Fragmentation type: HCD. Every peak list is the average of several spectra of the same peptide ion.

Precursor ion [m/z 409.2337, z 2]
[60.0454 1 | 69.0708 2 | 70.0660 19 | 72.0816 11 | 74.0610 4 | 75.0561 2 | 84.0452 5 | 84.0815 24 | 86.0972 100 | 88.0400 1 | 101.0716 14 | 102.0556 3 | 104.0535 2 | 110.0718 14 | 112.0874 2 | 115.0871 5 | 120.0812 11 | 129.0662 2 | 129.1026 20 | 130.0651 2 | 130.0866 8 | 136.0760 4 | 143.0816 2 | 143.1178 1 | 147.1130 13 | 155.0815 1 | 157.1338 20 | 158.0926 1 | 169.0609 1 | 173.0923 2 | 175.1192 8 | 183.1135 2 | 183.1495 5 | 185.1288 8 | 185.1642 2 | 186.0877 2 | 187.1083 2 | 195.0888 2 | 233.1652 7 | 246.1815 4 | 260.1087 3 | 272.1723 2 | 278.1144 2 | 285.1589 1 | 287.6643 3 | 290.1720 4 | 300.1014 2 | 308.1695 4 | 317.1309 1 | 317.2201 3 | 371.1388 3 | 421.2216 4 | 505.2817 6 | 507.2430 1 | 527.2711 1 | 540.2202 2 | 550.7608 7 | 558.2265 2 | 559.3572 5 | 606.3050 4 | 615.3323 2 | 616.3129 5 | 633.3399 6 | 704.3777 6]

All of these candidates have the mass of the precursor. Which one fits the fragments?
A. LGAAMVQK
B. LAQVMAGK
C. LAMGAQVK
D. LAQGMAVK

D fits best. For the b and y ions, the match counts are 3 for A, 5 for B, 5 for C and 7 for D.

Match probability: 0.99
Interpreted peaks:
m/z 86.0972: imm(L/I)
m/z 84.0815: imm(K-NH3)
m/z 157.1338: a2
m/z 129.1026: y1-H2O
m/z 101.0716: imm(Q)
m/z 147.1130: y1
m/z 72.0816: imm(V)
m/z 185.1288: b2
m/z 130.0866: y1-NH3
m/z 505.2817: y5
m/z 704.3777: y7
m/z 633.3399: y6
m/z 84.0452: imm(Q-NH3)
m/z 616.3129: y6-NH3
m/z 246.1815: y2
m/z 317.2201: y3
m/z 260.1087: int. GMA
m/z 186.0877: int. QG
m/z 104.0535: imm(M)
m/z 158.0926: int. QG-CO
m/z 317.1309: int. QGM